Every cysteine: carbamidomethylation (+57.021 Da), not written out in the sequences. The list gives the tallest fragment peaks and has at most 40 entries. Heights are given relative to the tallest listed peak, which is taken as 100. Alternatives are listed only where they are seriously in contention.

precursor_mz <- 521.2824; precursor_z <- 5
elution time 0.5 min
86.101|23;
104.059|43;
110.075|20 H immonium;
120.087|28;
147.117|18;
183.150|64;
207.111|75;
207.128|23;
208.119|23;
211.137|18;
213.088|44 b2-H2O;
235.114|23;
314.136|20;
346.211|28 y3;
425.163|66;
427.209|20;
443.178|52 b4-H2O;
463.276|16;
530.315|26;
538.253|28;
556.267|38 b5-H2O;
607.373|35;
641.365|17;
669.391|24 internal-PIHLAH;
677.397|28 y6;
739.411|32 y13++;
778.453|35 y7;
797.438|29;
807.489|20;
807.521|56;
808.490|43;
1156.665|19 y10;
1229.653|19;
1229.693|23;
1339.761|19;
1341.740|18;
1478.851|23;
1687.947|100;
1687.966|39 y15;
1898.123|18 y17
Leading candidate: ETETLMPLPIHLAHQLTFALAQK (prob. 90%)
Modified residues: none
Monoisotopic mass: 2601.3989 Da
Error: -8.9 ppm
Share of listed intensity explained: 29%
Bonds covered: 7 of 22
Protein match: S-adenosylmethionine synthase (metK, P56460)
Protein's organism: Helicobacter pylori
Observed mass: 2601.376 Da
Stretches of unproven order: E1-M6, P7-L8, P9-I10, H11-A13, H14-L16, F18-L20, A21-K23

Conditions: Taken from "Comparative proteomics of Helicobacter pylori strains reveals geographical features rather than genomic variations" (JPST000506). Conditions of this sample: organism: Helicobacter pylori. Protein digestion was performed with trypsin.